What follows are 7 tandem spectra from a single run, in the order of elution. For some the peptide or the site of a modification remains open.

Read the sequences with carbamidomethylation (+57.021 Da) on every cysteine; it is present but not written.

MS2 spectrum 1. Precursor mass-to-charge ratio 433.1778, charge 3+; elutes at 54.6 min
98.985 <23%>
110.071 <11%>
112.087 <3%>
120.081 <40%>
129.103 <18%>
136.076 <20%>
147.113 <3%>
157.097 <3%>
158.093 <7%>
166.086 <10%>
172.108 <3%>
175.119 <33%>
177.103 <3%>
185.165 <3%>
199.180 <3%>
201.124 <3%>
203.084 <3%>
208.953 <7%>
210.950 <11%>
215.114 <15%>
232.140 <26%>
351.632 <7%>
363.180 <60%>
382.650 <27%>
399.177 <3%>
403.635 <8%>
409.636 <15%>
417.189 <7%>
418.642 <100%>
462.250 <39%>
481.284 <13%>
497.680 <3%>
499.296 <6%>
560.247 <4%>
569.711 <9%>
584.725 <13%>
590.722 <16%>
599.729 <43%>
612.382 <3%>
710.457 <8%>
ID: VGFYESDVMGR, carrying a calcium ion in place of two protons (+37.947 Da) at an undetermined site (prob. 0.90)
Source protein: Alpha-2-macroglobulin (A2M, P01023)
Organism: Homo sapiens
Explained peaks:
98.985 <23%> = none
110.071 <11%> = none
112.087 <3%> = imm(R-NH3)
120.081 <40%> = imm(F)
129.103 <18%> = a2+
136.076 <20%> = imm(Y)
147.113 <3%> = none
157.097 <3%> = b2+
158.093 <7%> = y1-NH3+
166.086 <10%> = none
172.108 <3%> = none
175.119 <33%> = y1+
177.103 <3%> = none
185.165 <3%> = none
199.180 <3%> = none
201.124 <3%> = none
203.084 <3%> = none
208.953 <7%> = none
210.950 <11%> = none
215.114 <15%> = y2-NH3+
232.140 <26%> = y2+
351.632 <7%> = y6++
363.180 <60%> = y3+
382.650 <27%> = none
399.177 <3%> = none
403.635 <8%> = none
409.636 <15%> = none
417.189 <7%> = none
418.642 <100%> = none
462.250 <39%> = y4+
481.284 <13%> = none
497.680 <3%> = y8++
499.296 <6%> = none
560.247 <4%> = none
569.711 <9%> = none
584.725 <13%> = none
590.722 <16%> = y10-H2O++
599.729 <43%> = y10++
612.382 <3%> = none
710.457 <8%> = none

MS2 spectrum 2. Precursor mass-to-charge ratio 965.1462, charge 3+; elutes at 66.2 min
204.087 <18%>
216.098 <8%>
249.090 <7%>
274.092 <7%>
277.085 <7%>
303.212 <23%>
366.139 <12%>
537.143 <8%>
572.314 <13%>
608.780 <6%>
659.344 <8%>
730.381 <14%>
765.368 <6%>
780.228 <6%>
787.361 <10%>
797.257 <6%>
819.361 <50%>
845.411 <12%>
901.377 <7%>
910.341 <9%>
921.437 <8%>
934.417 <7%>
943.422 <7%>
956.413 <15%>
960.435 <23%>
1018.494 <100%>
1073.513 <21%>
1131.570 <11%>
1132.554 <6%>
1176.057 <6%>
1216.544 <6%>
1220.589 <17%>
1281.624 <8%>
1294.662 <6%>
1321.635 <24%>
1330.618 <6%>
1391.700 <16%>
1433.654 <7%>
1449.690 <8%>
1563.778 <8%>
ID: not identified

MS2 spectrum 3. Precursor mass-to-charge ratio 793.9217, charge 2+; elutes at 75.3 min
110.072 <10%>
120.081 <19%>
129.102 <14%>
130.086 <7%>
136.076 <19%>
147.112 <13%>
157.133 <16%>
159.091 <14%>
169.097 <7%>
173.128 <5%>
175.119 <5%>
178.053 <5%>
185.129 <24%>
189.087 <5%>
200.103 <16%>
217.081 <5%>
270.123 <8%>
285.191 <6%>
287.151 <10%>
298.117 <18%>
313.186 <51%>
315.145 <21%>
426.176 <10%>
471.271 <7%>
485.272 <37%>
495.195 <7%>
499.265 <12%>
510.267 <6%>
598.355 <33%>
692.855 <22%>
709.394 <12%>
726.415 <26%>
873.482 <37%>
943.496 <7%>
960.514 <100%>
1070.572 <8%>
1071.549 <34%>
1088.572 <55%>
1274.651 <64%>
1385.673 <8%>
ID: IAQWQSFQLE[-18.0106]GGLK (prob. 0.85)
Matched intensity: 85%
Source protein: Alpha-2-macroglobulin (A2M, P01023)
Organism: Homo sapiens
Explained peaks:
110.072 <10%> = none
120.081 <19%> = imm(F)
129.102 <14%> = y1-H2O+
130.086 <7%> = y1-NH3+
136.076 <19%> = none
147.112 <13%> = y1+
157.133 <16%> = a2+
159.091 <14%> = imm(W)
169.097 <7%> = none
173.128 <5%> = none
175.119 <5%> = none
178.053 <5%> = none
185.129 <24%> = b2+
189.087 <5%> = none
200.103 <16%> = internal-AQ
217.081 <5%> = none
270.123 <8%> = none
285.191 <6%> = a3+
287.151 <10%> = internal-QW-CO
298.117 <18%> = none
313.186 <51%> = b3+
315.145 <21%> = internal-QW
426.176 <10%> = none
471.271 <7%> = a4+
485.272 <37%> = y5+
495.195 <7%> = none
499.265 <12%> = b4+
510.267 <6%> = none
598.355 <33%> = y6+
692.855 <22%> = y12-H2O++
709.394 <12%> = y7-NH3+
726.415 <26%> = y7+
873.482 <37%> = y8+
943.496 <7%> = y9-NH3+
960.514 <100%> = y9+
1070.572 <8%> = none
1071.549 <34%> = y10-NH3+
1088.572 <55%> = y10+
1274.651 <64%> = y11+
1385.673 <8%> = y12-NH3+

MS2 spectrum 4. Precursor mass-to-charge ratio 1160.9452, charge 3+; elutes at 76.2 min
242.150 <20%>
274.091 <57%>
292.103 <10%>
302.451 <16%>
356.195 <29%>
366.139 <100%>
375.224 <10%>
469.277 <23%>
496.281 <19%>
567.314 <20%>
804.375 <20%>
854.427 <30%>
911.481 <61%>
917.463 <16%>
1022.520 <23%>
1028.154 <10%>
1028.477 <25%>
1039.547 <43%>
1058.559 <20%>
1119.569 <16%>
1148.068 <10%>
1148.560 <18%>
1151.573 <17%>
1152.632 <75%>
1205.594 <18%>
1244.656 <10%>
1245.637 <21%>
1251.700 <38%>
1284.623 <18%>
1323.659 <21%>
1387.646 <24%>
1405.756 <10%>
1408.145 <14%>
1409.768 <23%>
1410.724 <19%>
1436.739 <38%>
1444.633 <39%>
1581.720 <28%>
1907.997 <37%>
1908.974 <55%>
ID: IQNILTEEPKVTQVYAENGTVLQGSTVASVYK picked at isotope +1 (prob. 0.55); or IQNILTEEPKVTQVYAEN[+0.9840]GTVLQGSTVASVYK (prob. 0.25); or IQNILTEEPKVTQ[+0.9840]VYAENGTVLQGSTVASVYK (prob. 0.10)
Source protein: Serum paraoxonase/arylesterase 1 (PON1, P27169)
Organism: Homo sapiens
Explained peaks for the leading candidate:
242.150 <20%> = b2+
274.091 <57%> = none
292.103 <10%> = none
302.451 <16%> = none
356.195 <29%> = b3+
366.139 <100%> = none
375.224 <10%> = none
469.277 <23%> = b4+
496.281 <19%> = y4+
567.314 <20%> = y5+
804.375 <20%> = none
854.427 <30%> = none
911.481 <61%> = y9+
917.463 <16%> = none
1022.520 <23%> = y10-NH3+
1028.154 <10%> = none
1028.477 <25%> = none
1039.547 <43%> = y10+
1058.559 <20%> = none
1119.569 <16%> = none
1148.068 <10%> = none
1148.560 <18%> = none
1151.573 <17%> = none
1152.632 <75%> = y11+
1205.594 <18%> = none
1244.656 <10%> = none
1245.637 <21%> = none
1251.700 <38%> = y12+
1284.623 <18%> = none
1323.659 <21%> = none
1387.646 <24%> = none
1405.756 <10%> = none
1408.145 <14%> = none
1409.768 <23%> = y14+
1410.724 <19%> = none
1436.739 <38%> = none
1444.633 <39%> = none
1581.720 <28%> = none
1907.997 <37%> = none
1908.974 <55%> = none

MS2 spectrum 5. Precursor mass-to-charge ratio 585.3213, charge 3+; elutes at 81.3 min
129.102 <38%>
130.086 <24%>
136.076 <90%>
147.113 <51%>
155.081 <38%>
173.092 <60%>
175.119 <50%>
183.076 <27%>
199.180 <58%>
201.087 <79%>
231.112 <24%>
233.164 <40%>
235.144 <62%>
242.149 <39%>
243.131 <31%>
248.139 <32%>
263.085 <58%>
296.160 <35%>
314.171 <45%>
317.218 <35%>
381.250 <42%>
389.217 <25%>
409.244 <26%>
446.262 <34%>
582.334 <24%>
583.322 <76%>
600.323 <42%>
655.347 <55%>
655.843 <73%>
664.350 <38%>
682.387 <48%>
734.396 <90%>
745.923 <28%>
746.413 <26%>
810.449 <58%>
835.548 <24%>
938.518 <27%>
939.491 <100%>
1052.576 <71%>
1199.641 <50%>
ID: EALIQFLEQVHQ[+0.9840]GIK (prob. 0.99)
Matched intensity: 60%
Source protein: Carboxypeptidase N catalytic chain (CPN1, P15169)
Organism: Homo sapiens
Explained peaks:
129.102 <38%> = y1-H2O+
130.086 <24%> = y1-NH3+
136.076 <90%> = none
147.113 <51%> = y1+
155.081 <38%> = none
173.092 <60%> = a2+
175.119 <50%> = none
183.076 <27%> = b2-H2O+
199.180 <58%> = none
201.087 <79%> = b2+
231.112 <24%> = none
233.164 <40%> = none
235.144 <62%> = none
242.149 <39%> = internal-IQ
243.131 <31%> = none
248.139 <32%> = none
263.085 <58%> = none
296.160 <35%> = b3-H2O+
314.171 <45%> = b3+
317.218 <35%> = y3+
381.250 <42%> = none
389.217 <25%> = internal-IQF
409.244 <26%> = b4-H2O+
446.262 <34%> = y4+
582.334 <24%> = none
583.322 <76%> = y5+
600.323 <42%> = y10++
655.347 <55%> = y11-H2O++
655.843 <73%> = y11-NH3++
664.350 <38%> = y11++
682.387 <48%> = y6+
734.396 <90%> = none
745.923 <28%> = none
746.413 <26%> = none
810.449 <58%> = y7+
835.548 <24%> = none
938.518 <27%> = none
939.491 <100%> = y8+
1052.576 <71%> = y9+
1199.641 <50%> = y10+

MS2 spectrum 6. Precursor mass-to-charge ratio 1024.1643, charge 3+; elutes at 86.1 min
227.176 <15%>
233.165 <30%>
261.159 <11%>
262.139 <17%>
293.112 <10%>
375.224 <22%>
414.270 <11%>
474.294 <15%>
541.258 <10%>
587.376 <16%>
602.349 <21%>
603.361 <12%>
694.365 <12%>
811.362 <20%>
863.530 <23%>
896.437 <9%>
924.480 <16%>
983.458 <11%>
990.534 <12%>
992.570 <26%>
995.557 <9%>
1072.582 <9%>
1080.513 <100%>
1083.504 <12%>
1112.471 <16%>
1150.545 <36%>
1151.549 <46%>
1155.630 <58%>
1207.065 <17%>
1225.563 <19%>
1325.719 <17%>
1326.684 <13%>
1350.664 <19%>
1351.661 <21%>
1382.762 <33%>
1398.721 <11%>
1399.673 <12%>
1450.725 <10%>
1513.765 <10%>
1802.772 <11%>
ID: FIN[+0.9840]DYGTHYITSGSMGGIYEYILVIDK (prob. 0.85)
Matched intensity: 37%
Source protein: Complement component C8 alpha chain (C8A, P07357)
Organism: Homo sapiens
Explained peaks:
227.176 <15%> = none
233.165 <30%> = a2+
261.159 <11%> = b2+
262.139 <17%> = y2+
293.112 <10%> = none
375.224 <22%> = y3+
414.270 <11%> = none
474.294 <15%> = y4+
541.258 <10%> = none
587.376 <16%> = y5+
602.349 <21%> = none
603.361 <12%> = none
694.365 <12%> = none
811.362 <20%> = none
863.530 <23%> = y7+
896.437 <9%> = none
924.480 <16%> = none
983.458 <11%> = none
990.534 <12%> = none
992.570 <26%> = y8+
995.557 <9%> = none
1072.582 <9%> = none
1080.513 <100%> = none
1083.504 <12%> = none
1112.471 <16%> = b9+
1150.545 <36%> = none
1151.549 <46%> = none
1155.630 <58%> = y9+
1207.065 <17%> = none
1225.563 <19%> = b10+
1325.719 <17%> = none
1326.684 <13%> = none
1350.664 <19%> = none
1351.661 <21%> = none
1382.762 <33%> = y12+
1398.721 <11%> = none
1399.673 <12%> = none
1450.725 <10%> = none
1513.765 <10%> = none
1802.772 <11%> = b17+

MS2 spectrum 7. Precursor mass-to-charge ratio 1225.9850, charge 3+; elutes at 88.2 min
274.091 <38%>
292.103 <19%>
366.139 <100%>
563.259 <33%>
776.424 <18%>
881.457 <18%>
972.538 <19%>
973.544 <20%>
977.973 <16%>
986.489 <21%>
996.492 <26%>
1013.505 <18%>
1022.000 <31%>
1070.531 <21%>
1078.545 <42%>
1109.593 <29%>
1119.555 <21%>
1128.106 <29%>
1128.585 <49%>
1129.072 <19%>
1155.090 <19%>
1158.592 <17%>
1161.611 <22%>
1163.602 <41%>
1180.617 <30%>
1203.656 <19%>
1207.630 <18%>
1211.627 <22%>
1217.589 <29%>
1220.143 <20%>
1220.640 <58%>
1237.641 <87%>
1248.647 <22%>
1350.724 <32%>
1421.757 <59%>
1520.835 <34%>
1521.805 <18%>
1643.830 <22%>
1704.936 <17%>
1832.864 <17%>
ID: QYRN[+0.9840]GESVKLHLETDSLALVALGALDTALYAAGSK (prob. 0.65); or Q[+0.9840]YRNGESVKLHLETDSLALVALGALDTALYAAGSK (prob. 0.20)
Explained peaks for the leading candidate:
274.091 <38%> = none
292.103 <19%> = none
366.139 <100%> = none
563.259 <33%> = b4+
776.424 <18%> = none
881.457 <18%> = y9+
972.538 <19%> = none
973.544 <20%> = none
977.973 <16%> = b17-NH3++
986.489 <21%> = b17++
996.492 <26%> = y10+
1013.505 <18%> = b18-NH3++
1022.000 <31%> = b18++
1070.531 <21%> = none
1078.545 <42%> = b19++
1109.593 <29%> = y11+
1119.555 <21%> = b20-NH3++
1128.106 <29%> = b20++
1128.585 <49%> = none
1129.072 <19%> = none
1155.090 <19%> = b21-NH3++
1158.592 <17%> = b10-H2O+
1161.611 <22%> = none
1163.602 <41%> = b21++
1180.617 <30%> = y12+
1203.656 <19%> = none
1207.630 <18%> = none
1211.627 <22%> = b22-NH3++
1217.589 <29%> = none
1220.143 <20%> = b22++
1220.640 <58%> = none
1237.641 <87%> = y13+
1248.647 <22%> = b23++
1350.724 <32%> = y14+
1421.757 <59%> = y15+
1520.835 <34%> = y16+
1521.805 <18%> = none
1643.830 <22%> = none
1704.936 <17%> = y18+
1832.864 <17%> = none

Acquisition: Organism of origin: Homo sapiens. Plasma proteomics of biologic-naive axial spondyloarthritis patients before and during treatment with the TNF inhibitor adalimumab, sampled at baseline, day 3-5, week 2 and week 14. Patients were classified as responders or non-responders by ASAS20 at week 14 to find markers of treatment effect and response. Sample conditions: material: depleted plasma; treatment: adalimumab; clinical group: axial spondyloarthritis, non-responder. The digest was prepared with trypsin. Instrument | Q Exactive HF.